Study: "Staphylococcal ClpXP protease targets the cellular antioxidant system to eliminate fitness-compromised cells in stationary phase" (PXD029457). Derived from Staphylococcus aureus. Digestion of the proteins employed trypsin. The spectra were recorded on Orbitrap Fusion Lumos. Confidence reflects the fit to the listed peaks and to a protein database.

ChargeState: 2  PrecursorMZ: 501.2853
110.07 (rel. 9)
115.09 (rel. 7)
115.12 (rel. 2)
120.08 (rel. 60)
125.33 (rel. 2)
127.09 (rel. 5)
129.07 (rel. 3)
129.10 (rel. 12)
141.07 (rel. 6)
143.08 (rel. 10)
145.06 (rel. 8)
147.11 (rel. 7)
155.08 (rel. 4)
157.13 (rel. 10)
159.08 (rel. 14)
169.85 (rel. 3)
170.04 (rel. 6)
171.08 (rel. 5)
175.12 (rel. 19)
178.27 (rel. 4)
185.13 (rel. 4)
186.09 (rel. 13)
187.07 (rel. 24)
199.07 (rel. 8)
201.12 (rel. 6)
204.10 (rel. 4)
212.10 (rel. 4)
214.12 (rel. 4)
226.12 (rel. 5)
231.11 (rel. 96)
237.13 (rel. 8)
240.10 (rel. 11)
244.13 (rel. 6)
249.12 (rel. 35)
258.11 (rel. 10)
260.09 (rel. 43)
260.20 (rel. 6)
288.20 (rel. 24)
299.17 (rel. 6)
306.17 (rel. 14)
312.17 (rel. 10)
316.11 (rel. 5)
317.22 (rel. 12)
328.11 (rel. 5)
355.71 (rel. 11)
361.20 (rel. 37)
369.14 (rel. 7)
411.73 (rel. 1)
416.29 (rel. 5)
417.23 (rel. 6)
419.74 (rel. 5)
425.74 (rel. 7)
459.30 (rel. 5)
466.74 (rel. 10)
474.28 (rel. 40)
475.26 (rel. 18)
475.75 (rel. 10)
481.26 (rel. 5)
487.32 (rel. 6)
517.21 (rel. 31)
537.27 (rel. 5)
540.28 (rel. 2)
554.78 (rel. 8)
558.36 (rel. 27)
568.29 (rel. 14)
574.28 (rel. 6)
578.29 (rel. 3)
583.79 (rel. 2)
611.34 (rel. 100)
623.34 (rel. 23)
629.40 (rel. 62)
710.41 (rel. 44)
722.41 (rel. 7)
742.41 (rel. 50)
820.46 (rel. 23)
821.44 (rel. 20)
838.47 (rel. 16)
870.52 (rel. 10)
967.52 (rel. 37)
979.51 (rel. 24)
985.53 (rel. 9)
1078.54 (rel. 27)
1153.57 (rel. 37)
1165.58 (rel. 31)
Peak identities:
m/z 129.10: y1-18
m/z 145.06: b2
m/z 147.11: y1
m/z 260.09: b3
m/z 260.20: y2
m/z 317.22: y3
m/z 416.29: y4
m/z 487.32: y5
m/z 558.36: y6
m/z 629.40: y7
Top hit: SGDIAAAVGLK [fairly high]
Formula: C43H76N12O15
Precursor error: +0.7 ppm
Matched intensity: 14%
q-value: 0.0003
Precursor neutral mass: 1000.556 Da